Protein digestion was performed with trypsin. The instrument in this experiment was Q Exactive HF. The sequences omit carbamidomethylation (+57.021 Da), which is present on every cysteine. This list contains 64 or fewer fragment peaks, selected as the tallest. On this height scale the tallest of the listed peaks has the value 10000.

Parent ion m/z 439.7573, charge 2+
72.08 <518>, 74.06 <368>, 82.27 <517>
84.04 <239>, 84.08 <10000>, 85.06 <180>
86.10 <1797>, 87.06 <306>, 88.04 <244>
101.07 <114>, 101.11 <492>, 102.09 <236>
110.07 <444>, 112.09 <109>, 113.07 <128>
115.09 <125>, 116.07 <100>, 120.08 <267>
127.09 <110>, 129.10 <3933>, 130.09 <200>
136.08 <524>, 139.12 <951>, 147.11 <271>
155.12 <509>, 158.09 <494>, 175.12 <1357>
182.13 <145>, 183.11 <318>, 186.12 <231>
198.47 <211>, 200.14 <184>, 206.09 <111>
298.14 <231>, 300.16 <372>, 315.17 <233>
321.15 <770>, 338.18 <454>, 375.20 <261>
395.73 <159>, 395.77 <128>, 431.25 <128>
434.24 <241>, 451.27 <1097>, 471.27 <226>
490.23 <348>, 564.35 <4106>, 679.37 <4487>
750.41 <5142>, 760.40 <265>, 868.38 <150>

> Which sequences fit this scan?
1. KADIIYR | 0.99

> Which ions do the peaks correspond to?
84.08 -> K-17 immonium; 86.10 -> L/I immonium; 88.04 -> D immonium; 101.11 -> a1; 112.09 -> R-17 immonium; 136.08 -> Y immonium; 158.09 -> y1-17; 175.12 -> y1; 182.13 -> b2-18; 183.11 -> b2-17; 200.14 -> b2; 298.14 -> b3-17; 300.16 -> ADI internal; 315.17 -> b3; 321.15 -> y2-17; 338.18 -> y2; 431.25 -> p-17^2; 434.24 -> y3-17; 451.27 -> y3; 564.35 -> y4; 679.37 -> y5; 750.41 -> y6

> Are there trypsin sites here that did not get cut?
Missed cleavages: 1; C-terminal to K1.

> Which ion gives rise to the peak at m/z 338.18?
m/z 338.18 corresponds to y2, i.e. the last 2 residues (YR), charge 1+.